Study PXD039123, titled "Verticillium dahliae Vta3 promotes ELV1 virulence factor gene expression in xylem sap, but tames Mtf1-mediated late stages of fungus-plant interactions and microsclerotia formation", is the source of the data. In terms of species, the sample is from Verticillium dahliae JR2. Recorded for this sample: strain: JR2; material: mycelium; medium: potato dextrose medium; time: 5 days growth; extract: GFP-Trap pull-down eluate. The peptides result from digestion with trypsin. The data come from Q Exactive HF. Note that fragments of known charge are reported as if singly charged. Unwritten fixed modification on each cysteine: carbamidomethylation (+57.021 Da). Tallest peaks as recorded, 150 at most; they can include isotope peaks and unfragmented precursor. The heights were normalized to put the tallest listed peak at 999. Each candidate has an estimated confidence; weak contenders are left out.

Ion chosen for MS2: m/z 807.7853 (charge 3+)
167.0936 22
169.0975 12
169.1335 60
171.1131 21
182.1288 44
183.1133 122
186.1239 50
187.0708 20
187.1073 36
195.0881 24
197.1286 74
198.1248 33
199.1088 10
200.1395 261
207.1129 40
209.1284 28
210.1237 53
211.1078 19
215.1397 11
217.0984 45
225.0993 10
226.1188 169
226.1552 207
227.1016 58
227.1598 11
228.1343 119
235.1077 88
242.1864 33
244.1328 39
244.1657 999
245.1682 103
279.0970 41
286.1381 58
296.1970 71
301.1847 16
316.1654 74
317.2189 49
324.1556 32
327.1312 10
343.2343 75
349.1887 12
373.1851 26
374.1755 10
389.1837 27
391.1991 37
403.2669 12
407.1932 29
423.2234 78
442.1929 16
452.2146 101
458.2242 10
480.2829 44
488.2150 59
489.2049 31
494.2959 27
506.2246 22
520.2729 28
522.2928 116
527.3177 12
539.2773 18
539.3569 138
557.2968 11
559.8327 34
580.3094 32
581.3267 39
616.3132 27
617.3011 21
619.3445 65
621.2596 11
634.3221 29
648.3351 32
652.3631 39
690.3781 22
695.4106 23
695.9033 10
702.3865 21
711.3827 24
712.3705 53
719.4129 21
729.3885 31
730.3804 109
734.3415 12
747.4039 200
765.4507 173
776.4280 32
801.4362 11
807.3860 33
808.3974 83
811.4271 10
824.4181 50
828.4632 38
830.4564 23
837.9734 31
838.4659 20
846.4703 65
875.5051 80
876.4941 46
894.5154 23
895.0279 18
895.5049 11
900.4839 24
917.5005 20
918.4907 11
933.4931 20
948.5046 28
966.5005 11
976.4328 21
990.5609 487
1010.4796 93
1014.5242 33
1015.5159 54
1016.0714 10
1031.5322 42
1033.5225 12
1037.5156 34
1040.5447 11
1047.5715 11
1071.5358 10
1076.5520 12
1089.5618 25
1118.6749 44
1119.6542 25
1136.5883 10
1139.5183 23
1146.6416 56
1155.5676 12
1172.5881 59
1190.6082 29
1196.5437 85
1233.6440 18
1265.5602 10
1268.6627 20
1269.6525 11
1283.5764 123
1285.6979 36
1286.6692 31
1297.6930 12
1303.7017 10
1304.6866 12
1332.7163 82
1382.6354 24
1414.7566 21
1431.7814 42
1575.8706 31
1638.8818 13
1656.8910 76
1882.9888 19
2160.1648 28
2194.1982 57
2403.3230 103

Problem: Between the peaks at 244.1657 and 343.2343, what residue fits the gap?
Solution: Peak-to-peak difference 99.0686; matches valine (V), residue mass 99.0684.

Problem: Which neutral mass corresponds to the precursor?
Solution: Computed: 2420.334 Da. Method: (m/z − 1.00728) × 3.

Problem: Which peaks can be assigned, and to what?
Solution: y2 +PK 244.1657; y3 +V 343.2343; y5 +PV 539.3569; y7 +PE 765.4507; y9 +PQ 990.5609; y10^2 +K 559.8327; y13^2 +GTI 695.4106; y15 +AD 1575.8706; y16^2 +V 837.9734; y17^2 +L 894.5154; y19^2 +DK 1016.0714; y20 +Y 2194.1982; b2 +QV 228.1343; b3 +Y 391.1991; b4 +D 506.2246; b5 +K 634.3221; b6 +L 747.4039; b7 +V 846.4703; b8 +A 917.5005; b10 +DG 1089.5618; b11 +T 1190.6082; b12 +I 1303.7017; b13 +K 1431.7814; b15 +PQ 1656.8910; b17 +PE 1882.9888; y2-H2O 226.1552; y8-H2O 875.5051; y8-NH3 876.4941; b2-H2O 210.1237; b2-NH3 211.1078; b3-H2O 373.1851; b3-NH3 374.1755; b4-H2O 488.2150; b4-NH3 489.2049; b5-H2O 616.3132; b5-NH3 617.3011; b6-H2O 729.3885; b6-NH3 730.3804; b7-H2O 828.4632; b8-NH3 900.4839; b9-H2O 1014.5242; b9-NH3 1015.5159; b10-H2O 1071.5358; b11-H2O 1172.5881; b12-H2O 1285.6979; b12-NH3 1286.6692; b13-NH3 1414.7566; b15-H2O 1638.8818; b17-NH3^2 933.4931; b19-NH3^2 1031.5322; b20-H2O 2160.1648; a2 200.1395; a6 719.4129; int. PV-CO 169.1335; int. VA 171.1131; int. AD 187.0708; int. PV 197.1286; int. PQ-CO 198.1248; int. PE-CO 199.1088; int. TI 215.1397; int. PQ 226.1188; int. PE 227.1016; int. KL 242.1864; int. YD 279.0970; int. VAD 286.1381; int. PVV 296.1970; int. PEP 324.1556; int. YDK 407.1932; int. PEPV 423.2234; int. PQPE 452.2146; int. YDKL 520.2729; int. PEPVV 522.2928; int. PEPVVP 619.3445; int. PQPEPV 648.3351; y2-H2O isotope 227.1598; y2 isotope 245.1682

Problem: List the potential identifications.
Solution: QVYDKLVADGTIKPQPEPVVPK
Confidence: confident

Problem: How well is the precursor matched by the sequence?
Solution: Expected m/z 807.7844; deviation +1.1 ppm.

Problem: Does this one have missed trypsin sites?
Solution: Yes: after K5 (1 in all).

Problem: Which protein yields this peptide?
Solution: ATP citrate synthase (BJF96_g365, A0A2J8D2Y1), residues 341 to 362.